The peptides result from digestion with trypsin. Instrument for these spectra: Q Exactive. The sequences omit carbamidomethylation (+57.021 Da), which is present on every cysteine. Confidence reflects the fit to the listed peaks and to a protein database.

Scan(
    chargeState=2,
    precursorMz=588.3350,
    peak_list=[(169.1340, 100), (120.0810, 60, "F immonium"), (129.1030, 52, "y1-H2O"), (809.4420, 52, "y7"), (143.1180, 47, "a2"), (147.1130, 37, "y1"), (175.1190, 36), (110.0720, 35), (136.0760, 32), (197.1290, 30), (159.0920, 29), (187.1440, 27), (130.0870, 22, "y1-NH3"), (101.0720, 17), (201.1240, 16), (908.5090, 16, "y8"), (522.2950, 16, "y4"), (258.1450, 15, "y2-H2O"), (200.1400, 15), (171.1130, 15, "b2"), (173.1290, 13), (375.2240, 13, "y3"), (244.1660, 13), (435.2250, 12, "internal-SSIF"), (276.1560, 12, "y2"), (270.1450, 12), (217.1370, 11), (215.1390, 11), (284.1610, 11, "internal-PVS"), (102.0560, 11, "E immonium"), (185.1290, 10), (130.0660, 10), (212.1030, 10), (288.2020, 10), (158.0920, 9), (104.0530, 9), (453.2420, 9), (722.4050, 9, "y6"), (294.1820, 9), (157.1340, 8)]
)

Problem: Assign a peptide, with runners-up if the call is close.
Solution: GLPVSSIFVEK (confidence 0.99)